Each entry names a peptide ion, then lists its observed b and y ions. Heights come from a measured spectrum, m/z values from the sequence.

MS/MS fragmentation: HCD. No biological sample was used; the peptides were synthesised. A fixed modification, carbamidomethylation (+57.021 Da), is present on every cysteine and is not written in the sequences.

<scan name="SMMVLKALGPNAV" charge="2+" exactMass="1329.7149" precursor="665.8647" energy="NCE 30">
<mass>118.086 189.123 219.080 350.120 400.219 449.189 457.241 562.273 570.325 607.325 761.405 769.457 874.489 882.541 931.510 981.609 1112.650</mass>
<i>32 21 100 89 33 54 60 14 21 15 41 41 43 80 24 46 26</i>
<ann>"y1" "y2" "b2" "b3" "y4" "b4" "y5" "b5" "y6" "b12 2+" "b7" "y8" "b8" "y9" "b9" "y10" "y11"</ann>
</scan>

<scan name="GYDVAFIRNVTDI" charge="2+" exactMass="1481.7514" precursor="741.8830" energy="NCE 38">
<mass>132.102 221.092 247.129 336.119 348.177 435.187 506.225 568.298 653.293 717.389 830.473 922.478 977.541 1036.521 1048.579 1135.589 1147.647 1236.637 1262.674 1351.664</mass>
<i>10 58 13 100 4 6 4 1 1 23 21 5 39 10 55 3 12 2 11 5</i>
<ann>"y1" "b2" "y2" "b3" "y3" "b4" "b5" "b10 2+" "b6" "y6" "y7" "b8" "y8" "b9" "y9" "b10" "y10" "b11" "y11" "b12"</ann>
</scan>

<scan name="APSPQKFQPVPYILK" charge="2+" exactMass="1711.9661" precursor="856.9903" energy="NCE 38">
<mass>147.113 169.097 256.129 260.197 353.182 373.281 442.735 481.241 491.261 540.795 589.322 609.336 633.397 729.429 756.404 829.518 884.462 981.515 1080.584 1104.645 1232.740 1457.851 1544.884</mass>
<i>63 35 27 66 7 28 6 15 17 12 6 8 100 10 11 33 26 11 38 9 10 7 8</i>
<ann>"y1" "b2" "b3" "y2" "b4" "y3" "b8 2+" "b5" "b9 2+" "b10 2+" "b11 2+" "b6" "y5" "y12 2+" "b7" "y7" "b8" "b9" "b10" "y9" "y10" "y12" "y13"</ann>
</scan>

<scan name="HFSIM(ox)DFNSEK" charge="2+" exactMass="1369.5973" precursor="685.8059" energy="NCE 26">
<mass>147.113 276.155 285.135 363.187 372.167 374.160 447.694 477.230 485.251 500.226 548.232 617.276 624.299 632.286 739.326 747.313 886.361 894.381 999.445 1008.424 1086.477 1095.456 1224.499 1233.546</mass>
<i>12 5 100 9 6 1 1 6 5 3 3 9 20 6 7 12 11 5 12 6 83 4 8 29</i>
<ann>"y1" "y2" "b2" "y3" "b3" "b6 2+" "b7 2+" "y4" "b4" "y8 2+" "b9 2+" "y10 2+" "y5" "b5" "y6" "b6" "y7" "b7" "y8" "b8" "y9" "b9" "b10" "y10"</ann>
</scan>

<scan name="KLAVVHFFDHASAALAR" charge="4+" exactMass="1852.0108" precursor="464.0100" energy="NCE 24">
<mass>175.119 180.124 215.642 242.186 246.156 251.161 294.677 313.223 324.713 330.195 359.240 398.247 398.725 398.885 402.540 412.292 422.565 430.277 448.227 451.575 456.238 475.254 481.249 498.933 501.314 511.360 514.272 529.295 529.773 537.951 575.646 588.346 597.825 603.307 633.343 648.419 659.383 671.836 676.859 712.378 721.370 747.896 770.905 806.423 911.469 1057.583</mass>
<i>5 1 1 3 8 1 4 1 23 6 17 3 10 45 1 5 40 40 16 35 6 9 7 6 50 16 10 16 21 53 75 100 38 61 4 5 18 17 2 3 7 2 7 2 1 3</i>
<ann>"y1" "y3 2+" "y4 2+" "b2" "y2" "y5 2+" "y6 2+" "b3" "b6 2+" "y7 2+" "y3" "b7 2+" "y8 2+" "b10 3+" "y11 3+" "b4" "b11 3+" "y4" "y12 3+" "b12 3+" "y9 2+" "b13 3+" "y13 3+" "b14 3+" "y5" "b5" "y14 3+" "b9 2+" "y10 2+" "y15 3+" "y16 3+" "y6" "b10 2+" "y11 2+" "b11 2+" "b6" "y7" "y12 2+" "b12 2+" "b13 2+" "y13 2+" "b14 2+" "y14 2+" "y15 2+" "y9" "b9"</ann>
</scan>

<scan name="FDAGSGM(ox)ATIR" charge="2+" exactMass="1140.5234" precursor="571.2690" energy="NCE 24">
<mass>175.119 263.103 288.203 332.676 334.140 376.192 389.251 391.161 404.703 440.221 460.288 478.193 497.735 535.215 607.323 664.345 682.250 751.377 753.287 808.398 854.335 879.435 967.419 994.462</mass>
<i>10 100 8 1 34 8 9 10 8 71 15 7 10 1 9 49 2 43 2 82 1 83 1 26</i>
<ann>"y1" "b2" "y2" "y6 2+" "b3" "y7 2+" "y3" "b4" "y8 2+" "y9 2+" "y4" "b5" "y10 2+" "b6" "y5" "y6" "b7" "y7" "b8" "y8" "b9" "y9" "b10" "y10"</ann>
</scan>

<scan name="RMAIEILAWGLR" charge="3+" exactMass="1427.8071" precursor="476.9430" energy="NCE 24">
<mass>288.203 301.674 345.224 357.702 414.244 531.304 601.313 602.341 714.397 827.481 828.509 898.518</mass>
<i>8 7 29 6 8 71 70 100 86 18 10 7</i>
<ann>"y2" "y5 2+" "y3" "b6 2+" "b7 2+" "y4" "b5" "y5" "b6" "b7" "y7" "b8"</ann>
</scan>

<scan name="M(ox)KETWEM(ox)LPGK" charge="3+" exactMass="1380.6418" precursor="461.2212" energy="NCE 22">
<mass>147.113 151.097 204.134 207.639 253.618 276.138 281.157 301.187 345.678 346.657 405.180 411.179 414.271 438.718 484.696 489.242 506.228 541.238 553.763 561.307 589.765 617.810 690.349 692.307 821.350 876.428 968.385 1081.469</mass>
<i>6 1 12 1 1 5 15 100 16 45 5 33 41 14 40 2 22 8 1 79 1 11 57 24 8 2 6 2</i>
<ann>"y1" "y3 2+" "y2" "y4 2+" "b4 2+" "b2" "y5 2+" "y3" "y6 2+" "b5 2+" "b3" "b6 2+" "y4" "y7 2+" "b7 2+" "y8 2+" "b4" "b8 2+" "y9 2+" "y5" "b9 2+" "y10 2+" "y6" "b5" "b6" "y7" "b7" "b8"</ann>
</scan>

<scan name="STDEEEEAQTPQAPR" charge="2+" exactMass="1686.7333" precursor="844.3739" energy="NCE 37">
<mass>175.119 189.087 272.172 304.114 343.209 433.157 471.267 562.199 568.320 669.368 691.242 797.426 820.284 868.464 891.321 997.506 1126.549 1255.591 1384.634 1499.661</mass>
<i>7 9 35 12 16 9 4 5 100 43 3 41 2 56 1 40 37 16 4 4</i>
<ann>"y1" "b2" "y2" "b3" "y3" "b4" "y4" "b5" "y5" "y6" "b6" "y7" "b7" "y8" "b8" "y9" "y10" "y11" "y12" "y13"</ann>
</scan>

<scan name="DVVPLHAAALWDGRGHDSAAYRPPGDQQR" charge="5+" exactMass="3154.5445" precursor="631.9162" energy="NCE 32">
<mass>175.119 215.103 303.178 314.171 399.199 431.236 477.249 558.781 587.324 594.299 604.295 604.304 623.302 629.818 661.644 673.334 673.349 700.337 723.670 730.847 735.027 761.365 785.044 797.390 808.723 827.888 832.402 874.478 878.089 915.783 934.449 948.134</mass>
<i>10 100 1 9 5 20 1 4 1 11 2 2 63 9 25 29 29 3 31 5 2 13 17 9 35 2 50 5 23 7 1 2</i>
<ann>"y1" "b2" "y2" "b3" "y7 2+" "y3" "y8 2+" "y9 2+" "b11 2+" "y10 2+" "y16 3+" "b17 3+" "y17 3+" "y11 2+" "y18 3+" "y12 2+" "b13 2+" "y6" "y19 3+" "y13 2+" "b21 3+" "y20 3+" "y21 3+" "y7" "y22 3+" "y15 2+" "y23 3+" "b9" "y24 3+" "y25 3+" "y17 2+" "y26 3+"</ann>
</scan>

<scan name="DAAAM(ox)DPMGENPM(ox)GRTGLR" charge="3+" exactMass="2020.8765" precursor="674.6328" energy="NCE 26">
<mass>175.119 187.071 258.108 329.146 452.245 476.181 509.267 573.788 591.208 602.299 667.819 716.345 773.859 847.376 882.895 918.414</mass>
<i>2 21 32 16 2 7 6 4 6 9 5 100 54 57 42 18</i>
<ann>"y1" "b2" "b3" "b4" "y8 2+" "b5" "y9 2+" "y10 2+" "b6" "y11 2+" "y12 2+" "y13 2+" "y14 2+" "y15 2+" "y16 2+" "y17 2+"</ann>
</scan>

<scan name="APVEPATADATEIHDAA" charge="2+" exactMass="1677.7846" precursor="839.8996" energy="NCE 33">
<mass>169.097 268.166 276.119 397.208 413.178 494.261 526.262 557.754 565.298 641.799 655.305 666.346 702.344 737.383 756.352 759.857 795.376 804.381 827.389 852.410 923.447 942.416 1013.453 1114.501 1153.537 1185.538 1282.591 1411.634 1510.702</mass>
<i>87 60 2 100 63 4 18 1 5 17 8 4 5 3 12 6 4 6 16 11 2 15 13 13 4 9 70 8 6</i>
<ann>"b2" "b3" "y3" "b4" "y4" "b5" "y5" "y11 2+" "b6" "y13 2+" "y6" "b7" "b14 2+" "b8" "y7" "b15 2+" "b16 2+" "y16 2+" "y8" "b9" "b10" "y9" "y10" "y11" "b12" "y12" "y13" "y14" "y15"</ann>
</scan>

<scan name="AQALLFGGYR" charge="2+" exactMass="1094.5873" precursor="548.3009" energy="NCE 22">
<mass>175.119 200.103 271.140 338.182 356.692 384.224 395.204 413.235 448.753 452.225 497.308 512.782 599.294 644.377 701.398 712.378 758.420 825.462 896.499 921.483 1024.557</mass>
<i>2 100 71 2 1 39 7 1 4 42 27 7 81 9 2 63 1 38 89 1 1</i>
<ann>"y1" "b2" "b3" "y2" "y6 2+" "b4" "y3" "y7 2+" "y8 2+" "y4" "b5" "y9 2+" "y5" "b6" "b7" "y6" "b8" "y7" "y8" "b9" "y9"</ann>
</scan>